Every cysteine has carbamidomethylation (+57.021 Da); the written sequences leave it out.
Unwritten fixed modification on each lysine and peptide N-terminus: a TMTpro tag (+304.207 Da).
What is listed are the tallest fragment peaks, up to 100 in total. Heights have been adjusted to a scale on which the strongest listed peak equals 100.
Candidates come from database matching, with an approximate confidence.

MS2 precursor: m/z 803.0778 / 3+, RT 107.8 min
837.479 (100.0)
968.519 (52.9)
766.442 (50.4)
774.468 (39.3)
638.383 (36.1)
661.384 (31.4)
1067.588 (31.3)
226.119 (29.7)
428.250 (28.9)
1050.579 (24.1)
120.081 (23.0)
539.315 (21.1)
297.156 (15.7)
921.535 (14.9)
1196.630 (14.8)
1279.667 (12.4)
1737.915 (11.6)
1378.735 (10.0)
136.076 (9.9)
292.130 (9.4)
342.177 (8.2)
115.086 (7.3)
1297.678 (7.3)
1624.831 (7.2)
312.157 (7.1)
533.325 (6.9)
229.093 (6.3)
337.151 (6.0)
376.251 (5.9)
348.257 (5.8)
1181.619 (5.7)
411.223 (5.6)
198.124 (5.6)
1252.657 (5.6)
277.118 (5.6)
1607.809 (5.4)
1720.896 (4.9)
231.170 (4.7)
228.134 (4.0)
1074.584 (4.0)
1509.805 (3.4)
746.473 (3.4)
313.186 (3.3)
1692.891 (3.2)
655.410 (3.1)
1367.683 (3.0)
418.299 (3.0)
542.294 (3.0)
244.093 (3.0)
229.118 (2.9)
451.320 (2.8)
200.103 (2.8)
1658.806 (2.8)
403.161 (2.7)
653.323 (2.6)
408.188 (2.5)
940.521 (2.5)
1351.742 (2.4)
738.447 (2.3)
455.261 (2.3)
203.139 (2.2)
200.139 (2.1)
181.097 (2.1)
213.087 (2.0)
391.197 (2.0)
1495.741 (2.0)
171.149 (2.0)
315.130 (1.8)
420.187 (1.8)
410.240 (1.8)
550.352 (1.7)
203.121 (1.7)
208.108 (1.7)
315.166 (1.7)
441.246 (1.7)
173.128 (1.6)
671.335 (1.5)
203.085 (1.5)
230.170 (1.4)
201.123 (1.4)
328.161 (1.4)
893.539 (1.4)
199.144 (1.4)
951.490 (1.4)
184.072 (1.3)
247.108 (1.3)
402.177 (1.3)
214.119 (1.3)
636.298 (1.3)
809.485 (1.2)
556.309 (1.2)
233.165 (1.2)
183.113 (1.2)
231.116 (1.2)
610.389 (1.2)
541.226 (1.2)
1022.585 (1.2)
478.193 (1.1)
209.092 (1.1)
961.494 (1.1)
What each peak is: 231.170 [y2 +VL]; 418.299 [b1 +L]; 533.325 [b2 +D]; 661.384 [b3 +Q]; 774.468 [b4 +L]; 921.535 [b5 +F]; 1050.579 [b6 +E]; 1181.619 [b7 +M]; 1252.657 [b8 +A]; 1367.683 [b9 +D]; 1495.741 [b10 +Q]; 1658.806 [b11 +Y]; 746.473 [a4]; 893.539 [a5]; 1022.585 [a6]; 315.130 [ADQ internal]; 391.197 [YQV internal]; 420.187 [QYQ internal]; 478.193 [ADQY internal]; 120.081 [Imm-F]; 136.076 [Imm-Y]
Ranked matches: {"LDQLFEMADQYQYQVVL": "99%"}
Modifications: only the fixed ones; Chemical formula: C104[13C]7H168N22[15N]2O33S; Calculated mass: 2406.2102 Da; Error: +0.6 ppm; Share of listed intensity explained: 24%; Backbone bonds with an ion: 12 of 16; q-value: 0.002; Protein: 2',3'-cyclic-nucleotide 3'-phosphodiesterase (Cnp, P13233); Location: 130-146; Residues whose order the peaks leave open: Q12-V15, V16-L17

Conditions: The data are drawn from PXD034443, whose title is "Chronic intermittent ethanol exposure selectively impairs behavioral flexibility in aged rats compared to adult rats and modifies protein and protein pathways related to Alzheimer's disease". Sample origin: Rattus norvegicus. Sample conditions: material: hippocampus; time: aged (70 weeks old at start); tmt mix: ethanol gavage and water gavage rats; fraction: 6. Cleaved with trypsin. Mass spectrometer: Q Exactive HF.